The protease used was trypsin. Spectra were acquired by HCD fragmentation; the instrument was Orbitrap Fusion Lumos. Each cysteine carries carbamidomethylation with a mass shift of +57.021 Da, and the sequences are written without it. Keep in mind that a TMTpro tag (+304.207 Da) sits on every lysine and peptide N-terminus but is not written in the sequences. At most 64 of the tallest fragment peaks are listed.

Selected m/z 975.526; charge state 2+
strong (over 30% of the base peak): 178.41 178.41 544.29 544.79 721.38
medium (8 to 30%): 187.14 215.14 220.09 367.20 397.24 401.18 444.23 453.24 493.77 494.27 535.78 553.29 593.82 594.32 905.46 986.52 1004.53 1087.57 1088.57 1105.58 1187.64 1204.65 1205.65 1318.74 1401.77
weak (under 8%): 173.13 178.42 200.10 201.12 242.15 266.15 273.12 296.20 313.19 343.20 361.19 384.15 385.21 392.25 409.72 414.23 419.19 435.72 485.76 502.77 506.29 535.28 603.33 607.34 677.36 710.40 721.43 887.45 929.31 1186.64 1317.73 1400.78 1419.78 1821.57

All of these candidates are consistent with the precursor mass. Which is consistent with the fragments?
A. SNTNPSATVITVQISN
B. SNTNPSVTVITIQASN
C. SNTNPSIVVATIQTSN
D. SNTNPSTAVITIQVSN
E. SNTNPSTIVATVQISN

Option: B; peptide: SNTNPSVTVITIQASN. Ion matches (b and y): 6 for A, 11 for B, 6 for C, 6 for D and 6 for E.

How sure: 0.99
Peak annotations: {"220.09": "y2+", "419.19": "y4+", "392.25": "b1+", "506.29": "b2+", "607.34": "b3+", "721.38": "b4+", "905.46": "b6+", "1004.53": "b7+", "1105.58": "b8+", "1204.65": "b9+", "1317.73": "b10+", "273.12": "y3-H2O+", "401.18": "y4-H2O+", "887.45": "b6-H2O+", "986.52": "b7-H2O+", "1087.57": "b8-H2O+", "1186.64": "b9-H2O+", "1400.78": "b11-H2O+", "313.19": "int. IQA", "343.20": "int. TIQ", "385.21": "int. PSVT", "414.23": "int. TIQA", "1088.57": "b8-H2O+ isotope", "1187.64": "b9-H2O+ isotope", "1205.65": "b9+ isotope", "1318.74": "b10+ isotope", "1401.77": "b11-H2O+ isotope"}